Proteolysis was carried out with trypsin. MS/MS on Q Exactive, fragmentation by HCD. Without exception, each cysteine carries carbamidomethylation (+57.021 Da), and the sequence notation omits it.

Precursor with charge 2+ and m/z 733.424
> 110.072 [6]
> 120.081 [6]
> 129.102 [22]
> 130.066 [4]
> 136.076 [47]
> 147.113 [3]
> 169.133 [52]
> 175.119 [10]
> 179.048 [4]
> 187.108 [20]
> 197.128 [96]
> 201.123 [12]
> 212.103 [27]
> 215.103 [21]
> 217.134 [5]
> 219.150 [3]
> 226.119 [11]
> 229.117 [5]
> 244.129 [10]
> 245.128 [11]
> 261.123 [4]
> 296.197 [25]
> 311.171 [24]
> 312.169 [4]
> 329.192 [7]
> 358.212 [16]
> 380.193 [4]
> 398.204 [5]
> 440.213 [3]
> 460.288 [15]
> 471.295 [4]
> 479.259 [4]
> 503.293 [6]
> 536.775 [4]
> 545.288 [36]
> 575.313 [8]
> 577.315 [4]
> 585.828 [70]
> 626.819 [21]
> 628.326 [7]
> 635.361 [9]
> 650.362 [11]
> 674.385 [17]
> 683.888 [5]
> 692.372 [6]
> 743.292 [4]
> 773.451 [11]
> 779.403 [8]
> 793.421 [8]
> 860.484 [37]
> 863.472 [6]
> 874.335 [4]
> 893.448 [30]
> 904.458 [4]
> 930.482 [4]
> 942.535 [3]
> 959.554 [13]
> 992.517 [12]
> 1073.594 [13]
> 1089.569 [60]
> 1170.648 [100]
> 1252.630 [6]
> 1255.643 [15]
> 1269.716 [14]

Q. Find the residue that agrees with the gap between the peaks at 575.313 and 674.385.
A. That is a gap of 99.072, so it matches valine (V) (residue mass 99.068).

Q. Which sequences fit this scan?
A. VPVPNVSVVDLTAR
Confidence: confident

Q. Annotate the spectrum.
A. 1170.648 = y11, 197.128 = b2, 585.828 = y11^2, 169.133 = a2, 860.484 = y8, 212.103 = int(PN), 296.197 = b3, 311.171 = int(VPN), 215.103 = int(VD), 187.108 = int(VS), 674.385 = y6, 460.288 = y4, 1269.716 = y12, 959.554 = y9, 1073.594 = y10, 201.123 = int(DL-28), 773.451 = y7, 175.119 = y1, 635.361 = y12^2, 575.313 = y5, 329.192 = y3-18, 229.117 = int(DL), 683.888 = y13^2, 398.204 = int(PNVS), 577.315 = y11-17^2

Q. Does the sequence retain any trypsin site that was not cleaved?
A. None.